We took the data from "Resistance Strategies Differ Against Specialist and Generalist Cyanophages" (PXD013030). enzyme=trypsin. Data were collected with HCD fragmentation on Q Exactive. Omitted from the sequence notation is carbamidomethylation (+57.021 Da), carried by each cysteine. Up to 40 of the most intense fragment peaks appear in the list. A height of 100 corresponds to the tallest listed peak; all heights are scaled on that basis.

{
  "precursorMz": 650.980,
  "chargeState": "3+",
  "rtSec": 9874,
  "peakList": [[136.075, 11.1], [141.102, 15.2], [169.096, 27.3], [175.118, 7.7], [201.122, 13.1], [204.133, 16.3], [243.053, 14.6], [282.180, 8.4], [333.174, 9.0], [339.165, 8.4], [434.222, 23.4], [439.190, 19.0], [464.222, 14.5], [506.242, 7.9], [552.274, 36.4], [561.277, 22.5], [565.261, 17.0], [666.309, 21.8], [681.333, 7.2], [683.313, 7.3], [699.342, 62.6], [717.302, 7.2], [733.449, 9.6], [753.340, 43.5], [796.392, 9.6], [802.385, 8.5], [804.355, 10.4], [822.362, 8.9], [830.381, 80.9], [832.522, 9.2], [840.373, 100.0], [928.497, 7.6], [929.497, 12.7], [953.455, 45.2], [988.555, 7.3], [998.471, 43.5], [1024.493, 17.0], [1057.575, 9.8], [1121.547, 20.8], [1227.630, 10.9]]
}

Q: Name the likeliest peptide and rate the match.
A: ATHEIFMPALSSTMTEGK [almost certain, 99%]

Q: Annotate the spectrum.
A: y2 204.133; y3 333.174; y4 434.222; y5 565.261; y6 666.309; y7 753.340; y8 840.373; y9 953.455; y10 1024.493; y11 1121.547; y11++ 561.277; b4 439.190; b5 552.274; b6 699.342; b7 830.381; b8++ 464.222; b9 998.471; y8-H2O 822.362; b6-H2O 681.333; a7 802.385; int(PA-CO) 141.102; int(PA) 169.096; int(LS) 201.122; int(PAL) 282.180

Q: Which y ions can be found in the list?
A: y2, y3, y4, y5, y6, y7, y8, y9, y10 and y11.

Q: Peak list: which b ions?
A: b4, b5, b6, b7, b8 and b9.